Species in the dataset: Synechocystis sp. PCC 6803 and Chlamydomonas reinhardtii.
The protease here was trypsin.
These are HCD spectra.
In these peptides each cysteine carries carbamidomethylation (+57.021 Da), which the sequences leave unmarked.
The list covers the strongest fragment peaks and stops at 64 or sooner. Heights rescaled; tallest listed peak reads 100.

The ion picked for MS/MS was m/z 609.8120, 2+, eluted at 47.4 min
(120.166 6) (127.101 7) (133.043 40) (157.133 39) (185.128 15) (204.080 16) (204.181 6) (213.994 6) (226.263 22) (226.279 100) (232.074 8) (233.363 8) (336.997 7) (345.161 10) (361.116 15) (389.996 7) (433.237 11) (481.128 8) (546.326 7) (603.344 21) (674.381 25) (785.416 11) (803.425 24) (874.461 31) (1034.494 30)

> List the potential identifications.
1. ALCAEAGLSAAGK | 0.99

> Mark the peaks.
{"immonium C(cam)": 133.043, "a2": 157.133, "b2": 185.128, "CA-CO internal": 204.080, "CA internal": 232.074, "b3": 345.161, "CAE internal": 361.116, "y5": 433.237, "y6": 546.326, "y7": 603.344, "y8": 674.381, "y9-H2O": 785.416, "y9": 803.425, "y10": 874.461, "y11": 1034.494}

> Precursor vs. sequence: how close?
+1.7 ppm, based on a calculated m/z of 609.8110.